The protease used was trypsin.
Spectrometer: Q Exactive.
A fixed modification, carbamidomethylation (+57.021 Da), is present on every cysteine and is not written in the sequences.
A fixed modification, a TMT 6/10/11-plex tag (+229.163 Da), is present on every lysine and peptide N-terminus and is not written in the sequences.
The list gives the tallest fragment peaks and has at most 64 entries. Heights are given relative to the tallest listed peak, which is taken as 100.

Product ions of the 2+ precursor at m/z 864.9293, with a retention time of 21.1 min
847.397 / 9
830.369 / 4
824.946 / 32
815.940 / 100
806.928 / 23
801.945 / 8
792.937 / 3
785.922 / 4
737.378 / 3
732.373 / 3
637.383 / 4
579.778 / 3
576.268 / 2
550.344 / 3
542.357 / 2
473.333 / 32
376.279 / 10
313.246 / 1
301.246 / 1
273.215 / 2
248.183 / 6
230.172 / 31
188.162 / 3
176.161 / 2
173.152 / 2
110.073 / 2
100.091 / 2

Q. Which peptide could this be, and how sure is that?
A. CGERDELS(+79.97)PK
Conf.: 99%

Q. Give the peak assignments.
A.
230.172  intact tag
376.279  y1
473.333  y2
542.357  y3-H3PO4
576.268  b3
579.778  b8-H3PO4 2+
732.373  b4
815.940  precursor-H3PO4 2+
830.369  b5-NH3
847.397  b5

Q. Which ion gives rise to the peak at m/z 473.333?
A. The ion at m/z 473.333 is y2, corresponding to the last 2 residues (PK), charge 1+.

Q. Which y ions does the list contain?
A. y1 and y2.

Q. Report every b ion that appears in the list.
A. b3, b4 and b5.